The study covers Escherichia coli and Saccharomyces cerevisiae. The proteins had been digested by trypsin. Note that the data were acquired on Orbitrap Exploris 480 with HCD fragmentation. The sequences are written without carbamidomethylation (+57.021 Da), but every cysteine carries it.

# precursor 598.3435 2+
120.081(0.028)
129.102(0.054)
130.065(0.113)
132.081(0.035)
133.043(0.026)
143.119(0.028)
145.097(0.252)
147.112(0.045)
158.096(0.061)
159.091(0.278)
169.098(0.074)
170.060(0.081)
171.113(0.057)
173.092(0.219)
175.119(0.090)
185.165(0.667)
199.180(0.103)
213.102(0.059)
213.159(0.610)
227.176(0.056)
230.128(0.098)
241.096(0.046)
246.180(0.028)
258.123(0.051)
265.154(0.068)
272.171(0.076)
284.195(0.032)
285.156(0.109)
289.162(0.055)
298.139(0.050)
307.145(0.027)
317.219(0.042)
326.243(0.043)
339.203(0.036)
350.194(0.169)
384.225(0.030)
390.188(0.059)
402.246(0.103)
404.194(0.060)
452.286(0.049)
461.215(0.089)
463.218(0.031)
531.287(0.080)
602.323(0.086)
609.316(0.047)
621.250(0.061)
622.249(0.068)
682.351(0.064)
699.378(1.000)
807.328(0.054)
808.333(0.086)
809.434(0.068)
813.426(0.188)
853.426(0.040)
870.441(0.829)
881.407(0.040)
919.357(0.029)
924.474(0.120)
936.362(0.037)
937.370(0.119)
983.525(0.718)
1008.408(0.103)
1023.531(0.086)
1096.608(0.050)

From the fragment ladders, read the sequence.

Taking the precursor at m/z 598.3435 with its charge of 2+, we get a neutral mass of 1194.672 Da.

y-ion series, C-terminus onward, starting at 19.018 (water plus a proton):
y1 175.119: +156.101 = R
y2 289.162: +114.043 = N
y3 402.246: +113.084 = L/I
y4 531.287: +129.041 = E
y5 602.323: +71.036 = A
y6 699.378: +97.055 = P
y7 813.426: +114.048 = N
y8 870.441: +57.015 = G
y9 983.525: +113.084 = L/I
y10 1096.608: +113.083 = L/I
Spacing between the final y ion and MH+: 99.07 = V

Here is the b series, read from the N-terminus and starting from a proton (1.007):
b2 213.159: +212.152 = a gap consistent with L/I + V
b3 326.243: +113.084 = L/I

VLLGNPAEINR, calculated mass 1194.672 Da, is the peptide that was matched. The mass differences alone cannot distinguish L from I.

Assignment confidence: 0.99
Explained peaks: 175.119 (y1), 289.162 (y2), 402.246 (y3), 531.287 (y4), 602.323 (y5), 699.378 (y6), 350.194 (y6(2+)), 813.426 (y7), 870.441 (y8), 983.525 (y9), 1096.608 (y10), 213.159 (b2), 326.243 (b3), 682.351 (y6-NH3), 185.165 (a2), 143.119 (int. LG-CO), 169.098 (int. PA), 171.113 (int. LG), 199.180 (int. LL-CO), 227.176 (int. LL), 284.195 (int. LLG), 285.156 (int. LGN), 298.139 (int. PAE)